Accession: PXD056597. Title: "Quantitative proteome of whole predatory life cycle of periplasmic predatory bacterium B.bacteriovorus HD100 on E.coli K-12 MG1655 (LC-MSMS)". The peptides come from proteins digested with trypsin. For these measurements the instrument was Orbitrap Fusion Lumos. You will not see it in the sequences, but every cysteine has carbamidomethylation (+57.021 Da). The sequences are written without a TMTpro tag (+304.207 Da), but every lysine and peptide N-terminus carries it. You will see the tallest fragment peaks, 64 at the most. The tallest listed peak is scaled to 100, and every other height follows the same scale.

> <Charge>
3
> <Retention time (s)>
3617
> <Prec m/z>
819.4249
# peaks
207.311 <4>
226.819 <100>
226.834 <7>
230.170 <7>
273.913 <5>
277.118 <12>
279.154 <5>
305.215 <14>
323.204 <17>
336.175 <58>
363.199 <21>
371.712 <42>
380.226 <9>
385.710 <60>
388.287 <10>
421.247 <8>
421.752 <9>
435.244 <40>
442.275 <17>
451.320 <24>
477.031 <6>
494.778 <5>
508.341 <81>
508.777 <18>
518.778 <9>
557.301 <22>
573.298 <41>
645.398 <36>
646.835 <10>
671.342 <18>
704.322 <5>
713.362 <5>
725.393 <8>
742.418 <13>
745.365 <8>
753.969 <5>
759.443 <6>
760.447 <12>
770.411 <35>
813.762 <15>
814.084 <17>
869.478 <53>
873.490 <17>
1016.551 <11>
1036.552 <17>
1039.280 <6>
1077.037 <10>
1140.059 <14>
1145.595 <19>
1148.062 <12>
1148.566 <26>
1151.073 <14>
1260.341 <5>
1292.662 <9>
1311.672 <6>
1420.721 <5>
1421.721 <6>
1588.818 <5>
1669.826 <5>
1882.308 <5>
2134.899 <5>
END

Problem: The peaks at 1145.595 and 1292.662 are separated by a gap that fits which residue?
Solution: The gap equals 147.067 and corresponds to phenylalanine (F), which has a residue mass of 147.068.

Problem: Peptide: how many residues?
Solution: 15 residues long.

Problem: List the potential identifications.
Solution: HDNVVFEFQYNNHGK - high, 99%

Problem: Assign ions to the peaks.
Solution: y2 (508.34); b4^2 (385.71); b3^2 (336.18); b5 (869.48); y4-NH3^2 (371.71); b7^2 (573.30); b5^2 (435.24); y3 (645.40); b4 (770.41); y1 (451.32); b2 (557.30); b7 (1145.60); b3 (671.34); b6^2 (508.78); y3^2 (323.20); y6 (1036.55); b1 (442.28); y5 (873.49); tag ion (305.22); y4-NH3 (742.42); internal FE (277.12); b6 (1016.55); b8^2 (646.84); y6^2 (518.78); y4^2 (380.23); b8 (1292.66); b9 M+1 (1421.72); y4 (759.44); y8 (1311.67); b2^2 (279.15); y11-NH3 (1669.83); b9 (1420.72)

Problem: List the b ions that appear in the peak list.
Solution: b1, b2, b3, b4, b5, b6, b7, b8 and b9.

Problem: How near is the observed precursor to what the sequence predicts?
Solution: Theory gives m/z 819.4249; the error is then 0.0 ppm.